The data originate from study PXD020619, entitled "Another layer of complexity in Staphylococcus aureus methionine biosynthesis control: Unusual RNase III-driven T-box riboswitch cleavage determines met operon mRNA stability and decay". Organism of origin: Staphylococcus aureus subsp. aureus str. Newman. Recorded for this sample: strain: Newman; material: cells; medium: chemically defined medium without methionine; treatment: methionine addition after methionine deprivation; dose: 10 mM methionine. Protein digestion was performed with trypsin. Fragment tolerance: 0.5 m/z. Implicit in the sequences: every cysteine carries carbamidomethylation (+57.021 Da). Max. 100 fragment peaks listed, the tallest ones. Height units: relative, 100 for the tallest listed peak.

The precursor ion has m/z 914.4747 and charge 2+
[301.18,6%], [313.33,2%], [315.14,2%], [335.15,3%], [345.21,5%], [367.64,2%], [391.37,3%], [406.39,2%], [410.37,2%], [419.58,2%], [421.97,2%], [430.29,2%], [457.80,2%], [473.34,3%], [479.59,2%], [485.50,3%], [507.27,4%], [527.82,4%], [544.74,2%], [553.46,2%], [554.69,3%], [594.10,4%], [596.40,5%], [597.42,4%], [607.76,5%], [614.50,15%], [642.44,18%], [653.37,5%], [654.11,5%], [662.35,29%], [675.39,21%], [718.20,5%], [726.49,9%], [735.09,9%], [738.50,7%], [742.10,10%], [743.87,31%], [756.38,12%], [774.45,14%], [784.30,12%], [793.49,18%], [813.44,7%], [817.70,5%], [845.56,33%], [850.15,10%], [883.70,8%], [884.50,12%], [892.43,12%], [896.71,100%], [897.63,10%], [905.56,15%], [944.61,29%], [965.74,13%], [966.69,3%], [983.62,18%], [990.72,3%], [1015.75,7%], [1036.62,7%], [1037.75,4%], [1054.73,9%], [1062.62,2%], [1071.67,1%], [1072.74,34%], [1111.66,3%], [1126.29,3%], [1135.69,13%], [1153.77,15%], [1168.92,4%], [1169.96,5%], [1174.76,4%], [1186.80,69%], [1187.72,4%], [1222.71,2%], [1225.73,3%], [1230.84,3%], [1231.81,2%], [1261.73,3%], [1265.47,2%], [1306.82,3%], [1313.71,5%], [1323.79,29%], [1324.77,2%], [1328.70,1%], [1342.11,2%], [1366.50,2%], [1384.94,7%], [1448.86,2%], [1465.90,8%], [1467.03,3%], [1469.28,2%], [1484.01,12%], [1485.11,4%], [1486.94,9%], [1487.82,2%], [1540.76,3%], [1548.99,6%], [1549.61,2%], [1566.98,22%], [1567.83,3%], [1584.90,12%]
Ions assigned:
345.21 y3
594.10 y12++
614.50 a5
642.44 b5
662.35 y13++
675.39 y6
735.09 y14-H2O++
738.50 b6-H2O
743.87 y14++
756.38 b6
774.45 y7
813.44 b7
845.56 y8
850.15 y16++
884.50 b8
905.56 parent-H2O++
944.61 y9
983.62 b9
1015.75 y10
1036.62 b10-H2O
1054.73 b10
1072.74 y11
1135.69 b11-H2O
1153.77 b11
1186.80 y12
1187.72 y12 M+1
1306.82 y13-NH3
1313.71 b12
1323.79 y13
1324.77 y13 M+1
1465.90 b14-H2O
1467.03 b14-H2O M+1
1486.94 y14
1487.82 y14 M+1
1566.98 b15-H2O
1584.90 b15
Top hit: ELVYHNGAVAVCAVTPK, almost certain
Modifications: only the fixed ones | Formula: C81H130N22O24S | Theoretical neutral mass: 1826.9349 Da | Error: -0.0 ppm | Matched intensity: 59% | Bonds covered: 13 of 16 | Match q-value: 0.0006 | Source protein: ADP-ribose pyrophosphatase (NWMN_1407, A0A0H3K893) | Position in protein: 37-53 | Organism: Staphylococcus aureus | Order not fixed by the main ion series: L2-V3, A13-V14, P16-K17